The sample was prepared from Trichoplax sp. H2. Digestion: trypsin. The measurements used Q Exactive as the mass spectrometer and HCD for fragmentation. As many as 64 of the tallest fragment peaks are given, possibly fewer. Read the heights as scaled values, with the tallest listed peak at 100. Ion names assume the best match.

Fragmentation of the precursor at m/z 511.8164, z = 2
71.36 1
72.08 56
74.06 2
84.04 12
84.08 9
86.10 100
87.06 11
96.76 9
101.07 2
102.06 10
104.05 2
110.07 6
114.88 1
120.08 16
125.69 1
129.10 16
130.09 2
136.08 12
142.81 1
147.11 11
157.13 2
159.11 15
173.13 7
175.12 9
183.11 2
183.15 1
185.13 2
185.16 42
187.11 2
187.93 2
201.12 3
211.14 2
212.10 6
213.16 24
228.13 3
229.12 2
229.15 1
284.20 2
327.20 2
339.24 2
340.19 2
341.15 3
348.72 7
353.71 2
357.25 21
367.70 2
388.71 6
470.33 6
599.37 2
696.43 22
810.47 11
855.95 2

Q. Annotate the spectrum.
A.
* 147.11 = y_1 +K
* 357.25 = y_3 +PI
* 470.33 = y_4 +L
* 599.37 = y_5 +E
* 696.43 = y_6 +P
* 348.72 = y_6++
* 810.47 = y_7 +N
* 213.16 = b_2 +VL
* 327.20 = b_3 +N
* 129.10 = y_1-H2O
* 130.09 = y_1-NH3
* 185.16 = a_2
* 183.15 = int(LP-CO)
* 211.14 = int(LP)
* 212.10 = int(NP)
* 228.13 = int(LN)
* 340.19 = int(PEL)
* 341.15 = int(NPE)
* 72.08 = immonium V
* 84.04 = immonium E-H2O
* 84.08 = immonium K-NH3
* 86.10 = immonium L/I
* 87.06 = immonium N
* 102.06 = immonium E

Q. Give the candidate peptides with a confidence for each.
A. VLNPELPIK
Posterior probability: 0.99
Could also be: none

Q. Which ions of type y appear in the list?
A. y1, y3, y4, y5, y6 and y7.

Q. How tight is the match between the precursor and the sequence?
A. The computed m/z is 511.8159; the error is therefore +1.0 ppm.

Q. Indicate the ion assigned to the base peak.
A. m/z 86.10 represents immonium L/I, namely the immonium ion of leucine or isoleucine.